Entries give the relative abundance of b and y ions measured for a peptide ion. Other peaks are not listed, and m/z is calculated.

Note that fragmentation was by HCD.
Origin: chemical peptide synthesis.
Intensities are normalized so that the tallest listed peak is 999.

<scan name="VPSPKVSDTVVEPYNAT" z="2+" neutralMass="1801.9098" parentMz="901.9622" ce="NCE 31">
<mz_values>120.07 191.10 197.13 284.16 305.15 381.21 456.25 468.21 505.78 509.31 555.31 565.26 608.38 619.83 668.36 694.30 695.41 749.89 806.91 810.44 842.43 911.48 1010.55 1109.62 1238.66 1498.78</mz_values>
<intensity_values>20 40 90 80 130 10 30 50 100 100 60 959 140 100 100 110 30 20 40 90 140 180 430 410 999 60</intensity_values>
<ann>"y1" "y2" "b2" "b3" "y3" "b4" "b9^2" "y4" "b10^2" "b5" "b11^2" "y5" "b6" "b12^2" "b13^2" "y6" "b7" "b14^2" "b15^2" "b8" "b16^2" "b9" "b10" "b11" "b12" "b14"</ann>
</scan>

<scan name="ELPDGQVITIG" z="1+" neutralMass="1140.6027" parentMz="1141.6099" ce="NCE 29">
<mz_values>640.29 739.36 852.45 899.48 953.49 1066.58</mz_values>
<intensity_values>400 999 509 330 330 220</intensity_values>
<ann>"b6" "b7" "b8" "y9" "b9" "b10"</ann>
</scan>

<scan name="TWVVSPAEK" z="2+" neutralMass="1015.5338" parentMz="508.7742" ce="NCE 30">
<mz_values>147.11 276.16 288.13 347.19 387.20 444.25 531.28 630.35 729.41 915.49</mz_values>
<intensity_values>40 40 709 20 90 340 290 470 999 20</intensity_values>
<ann>"y1" "y2" "b2" "y3" "b3" "y4" "y5" "y6" "y7" "y8"</ann>
</scan>

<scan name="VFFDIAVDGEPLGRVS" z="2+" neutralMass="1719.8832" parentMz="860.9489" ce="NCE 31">
<mz_values>247.14 361.22 394.21 418.24 509.24 531.32 622.32 628.38 693.36 737.88 757.42 808.43 814.44 929.47 1028.54 1099.57 1212.66 1327.69 1474.75</mz_values>
<intensity_values>579 30 70 190 500 30 140 929 220 30 90 50 769 869 659 999 210 170 190</intensity_values>
<ann>"b2" "y3" "b3" "y4" "b4" "y5" "b5" "y6" "b6" "y14^2" "y7" "b15^2" "y8" "y9" "y10" "y11" "y12" "y13" "y14"</ann>
</scan>

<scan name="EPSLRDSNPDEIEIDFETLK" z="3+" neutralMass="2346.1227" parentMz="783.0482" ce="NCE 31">
<mz_values>147.11 260.20 314.13 361.24 427.22 490.29 556.25 620.78 637.36 677.32 724.86 752.38 785.38 865.47 899.42 994.51 1061.02 1107.59 1111.50 1236.64 1240.54 1351.66 1353.63</mz_values>
<intensity_values>97 113 48 258 48 145 97 145 370 48 113 644 48 822 338 999 32 306 129 193 210 48 48</intensity_values>
<ann>"y1" "y2" "b3" "y3" "b4" "y4" "b10^2" "b11^2" "y5" "b12^2" "y12^2" "y6" "b7" "y7" "b8" "y8" "y18^2" "y9" "b10" "y10" "b11" "y11" "b12"</ann>
</scan>